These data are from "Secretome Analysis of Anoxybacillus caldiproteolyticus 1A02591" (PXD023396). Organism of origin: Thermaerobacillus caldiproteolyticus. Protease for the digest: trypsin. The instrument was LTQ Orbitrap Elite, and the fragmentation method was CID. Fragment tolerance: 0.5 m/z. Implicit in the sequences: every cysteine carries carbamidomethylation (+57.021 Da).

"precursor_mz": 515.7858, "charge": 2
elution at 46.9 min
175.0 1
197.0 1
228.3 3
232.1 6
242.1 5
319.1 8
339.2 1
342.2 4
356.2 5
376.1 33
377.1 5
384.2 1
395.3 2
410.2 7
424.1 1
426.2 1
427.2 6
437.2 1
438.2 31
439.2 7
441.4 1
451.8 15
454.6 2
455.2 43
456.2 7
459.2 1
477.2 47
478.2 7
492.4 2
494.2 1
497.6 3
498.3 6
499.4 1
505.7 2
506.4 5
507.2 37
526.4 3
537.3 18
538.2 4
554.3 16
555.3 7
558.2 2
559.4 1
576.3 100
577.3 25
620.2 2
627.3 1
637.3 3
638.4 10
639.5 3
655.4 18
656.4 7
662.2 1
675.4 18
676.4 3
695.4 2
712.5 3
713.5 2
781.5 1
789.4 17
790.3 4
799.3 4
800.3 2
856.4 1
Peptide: GALNVVTGSGR
P(correct): 99%
Other contenders: none in contention
Calculated monoisotopic mass: 1029.5567 Da
Error: +0.3 ppm
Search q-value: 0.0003
From protein: Acyl-CoA reductase-like NAD-dependent aldehyde dehydrogenase (HNR31_002933, A0A7V9Z8R0)
Location: 218-228
Species: Thermaerobacillus caldiproteolyticus
Measured neutral mass: 1029.557 Da
Residues whose order the peaks leave open: G1-A2, G10-R11
Assigned peaks:
175.0 1 <?>
197.0 1 <?>
228.3 3 <?>
232.1 6 <y2>
242.1 5 <b3>
319.1 8 <y3>
339.2 1 <?>
342.2 4 <?>
356.2 5 <b4>
376.1 33 <y4>
377.1 5 <y4 iso1>
384.2 1 <?>
395.3 2 <y8^2>
410.2 7 <?>
424.1 1 <?>
426.2 1 <?>
427.2 6 <a5>
437.2 1 <?>
438.2 31 <b5-17>
439.2 7 <b5-17 iso1>
441.4 1 <?>
451.8 15 <y9^2>
454.6 2 <?>
455.2 43 <b5>
456.2 7 <b5 iso1>
459.2 1 <?>
477.2 47 <y5>
478.2 7 <y5 iso1>
492.4 2 <?>
494.2 1 <?>
497.6 3 <?>
498.3 6 <?>
499.4 1 <?>
505.7 2 <?>
506.4 5 <?>
507.2 37 <p-18^2>
526.4 3 <a6>
537.3 18 <b6-17>
538.2 4 <b6-17 iso1>
554.3 16 <b6>
555.3 7 <b6 iso1>
558.2 2 <?>
559.4 1 <?>
576.3 100 <y6>
577.3 25 <y6 iso1>
620.2 2 <?>
627.3 1 <?>
637.3 3 <b7-18>
638.4 10 <b7-17>
639.5 3 <b7-17 iso1>
655.4 18 <b7>
656.4 7 <b7 iso1>
662.2 1 <?>
675.4 18 <y7>
676.4 3 <y7 iso1>
695.4 2 <?>
712.5 3 <b8>
713.5 2 <b8 iso1>
781.5 1 <?>
789.4 17 <y8>
790.3 4 <y8 iso1>
799.3 4 <b9>
800.3 2 <b9 iso1>
856.4 1 <?>